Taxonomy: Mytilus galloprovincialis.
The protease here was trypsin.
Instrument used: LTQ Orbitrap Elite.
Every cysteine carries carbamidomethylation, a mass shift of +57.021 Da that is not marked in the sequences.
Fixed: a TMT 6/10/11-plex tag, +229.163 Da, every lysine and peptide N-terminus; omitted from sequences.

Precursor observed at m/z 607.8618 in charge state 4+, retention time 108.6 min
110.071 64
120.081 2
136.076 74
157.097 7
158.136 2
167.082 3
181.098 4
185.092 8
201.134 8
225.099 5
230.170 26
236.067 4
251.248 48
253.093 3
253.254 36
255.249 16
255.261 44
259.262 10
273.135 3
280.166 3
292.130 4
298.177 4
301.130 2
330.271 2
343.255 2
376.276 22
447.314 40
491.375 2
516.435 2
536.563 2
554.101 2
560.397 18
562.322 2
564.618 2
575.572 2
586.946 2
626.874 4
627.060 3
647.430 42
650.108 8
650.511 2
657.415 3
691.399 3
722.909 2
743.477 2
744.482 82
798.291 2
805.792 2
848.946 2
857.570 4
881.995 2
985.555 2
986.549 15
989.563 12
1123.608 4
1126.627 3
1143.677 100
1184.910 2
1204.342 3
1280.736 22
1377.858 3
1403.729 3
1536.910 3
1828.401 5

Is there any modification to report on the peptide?
No, none to report.

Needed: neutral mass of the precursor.
Taking the proton mass 1.00728 off the m/z and then multiplying by 4 gives 2427.418 Da.

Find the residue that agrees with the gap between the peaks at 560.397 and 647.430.
Subtraction gives 87.033, which matches the residue mass of serine (S) (87.032).

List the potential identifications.
LKQEADHYQLPSLAK
ID confidence: confident

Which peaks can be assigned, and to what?
1143.677 b6 | 744.482 y5 | 136.076 Y immonium | 110.071 H immonium | 647.430 y4 | 447.314 y2 | 230.170 intact tag | 1280.736 b7 | 376.276 y1 | 560.397 y3 | 185.092 int. PS | 157.097 int. PS-CO | 225.099 int. DH-CO | 298.177 int. LPS | 292.130 int. YQ | 857.570 y6 | 253.093 int. DH | 167.082 int. PS-H2O | 280.166 int. LPS-H2O | 273.135 int. HY-CO | 343.255 b1 | 301.130 int. HY | 562.322 b10+++

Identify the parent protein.
BTB domain-containing protein (MGAL_10B046751, A0A8B6D188), residues 89 to 103.

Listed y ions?
y1, y2, y3, y4, y5 and y6.